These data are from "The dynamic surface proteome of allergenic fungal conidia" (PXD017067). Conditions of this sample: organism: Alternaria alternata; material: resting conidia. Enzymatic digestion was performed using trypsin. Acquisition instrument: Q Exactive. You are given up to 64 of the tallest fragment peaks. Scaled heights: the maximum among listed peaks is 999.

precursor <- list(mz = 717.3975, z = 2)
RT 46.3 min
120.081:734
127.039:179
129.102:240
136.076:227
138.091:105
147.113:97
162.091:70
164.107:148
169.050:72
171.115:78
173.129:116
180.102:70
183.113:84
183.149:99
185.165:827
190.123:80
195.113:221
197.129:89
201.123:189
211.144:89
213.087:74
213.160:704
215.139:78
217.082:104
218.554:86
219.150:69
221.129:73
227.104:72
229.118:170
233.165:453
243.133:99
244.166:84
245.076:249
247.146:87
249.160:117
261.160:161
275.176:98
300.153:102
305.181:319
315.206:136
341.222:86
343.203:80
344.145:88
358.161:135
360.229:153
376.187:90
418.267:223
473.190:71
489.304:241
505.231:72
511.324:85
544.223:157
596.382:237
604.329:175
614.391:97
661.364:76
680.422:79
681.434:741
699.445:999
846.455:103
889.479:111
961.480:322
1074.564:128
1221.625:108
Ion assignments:
- 147.113: y1
- 305.181: y3
- 418.267: y4
- 489.304: y5
- 604.329: y6
- 846.455: y8
- 961.480: y9
- 1074.564: y10
- 1221.625: y11
- 213.160: b2
- 360.229: b3
- 129.102: y1-18
- 185.165: a2
- 300.153: IDA internal
- 358.161: IDE internal
- 376.187: FID internal
- 473.190: DEID internal
- 505.231: FIDE internal
- 120.081: imm. F
Best hit: IVFIDEIDAIGTK
Certainty: 99%
Modified residues: none | Chemical formula: C66H108N14O21 | Calculated monoisotopic mass: 1432.7813 Da | Mass error: -0.6 ppm | Matched intensity: 41% | Backbone bonds with an ion: 9 of 12 | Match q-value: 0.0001 | Termini: one end was not made by the enzyme | Residues the ladder does not order: I1-V2, E6-I7, G11-T12